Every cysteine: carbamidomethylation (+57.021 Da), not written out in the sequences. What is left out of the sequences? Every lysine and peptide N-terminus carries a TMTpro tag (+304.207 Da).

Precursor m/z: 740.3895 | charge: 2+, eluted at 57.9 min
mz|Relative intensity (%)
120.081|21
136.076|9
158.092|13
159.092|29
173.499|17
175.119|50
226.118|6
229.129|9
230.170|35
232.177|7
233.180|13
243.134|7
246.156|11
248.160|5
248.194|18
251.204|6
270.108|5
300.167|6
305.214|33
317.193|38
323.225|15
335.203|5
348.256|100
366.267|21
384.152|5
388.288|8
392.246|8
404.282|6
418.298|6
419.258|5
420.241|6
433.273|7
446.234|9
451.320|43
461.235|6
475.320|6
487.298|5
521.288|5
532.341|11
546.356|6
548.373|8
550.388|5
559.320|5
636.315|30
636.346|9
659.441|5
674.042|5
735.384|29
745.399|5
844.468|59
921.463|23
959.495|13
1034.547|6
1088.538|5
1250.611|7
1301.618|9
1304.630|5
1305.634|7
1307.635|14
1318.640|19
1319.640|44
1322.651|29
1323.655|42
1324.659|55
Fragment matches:
ion	m/z
y1+	175.119
y2+	246.156
y3+	317.193
y4+	446.234
y5+	559.320
y6+	745.399
y7+	844.468
y8+	959.495
y9+	1088.538
b1+	392.246
b2+	521.288
b3+	636.315
b4+	735.384
b5+	921.463
b6+	1034.547
y1-NH3+	158.092
y2-NH3+	229.129
y3-NH3+	300.167
W immonium	159.092
cleaved tag	305.214
Candidate sequences:
1. SEDVWLEAAR [99%]
Mass error: -3.1 ppm
Backbone bonds with an ion: 9 of 9
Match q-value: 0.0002
Measured neutral mass: 1478.764 Da
Residues whose order the peaks leave open: none

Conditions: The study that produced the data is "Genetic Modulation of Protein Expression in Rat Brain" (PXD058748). Source organism: Rattus norvegicus. Conditions of this sample: material: whole brain. Digestion protease: trypsin. Tandem mass spectra were obtained on Orbitrap Fusion by means of HCD fragmentation.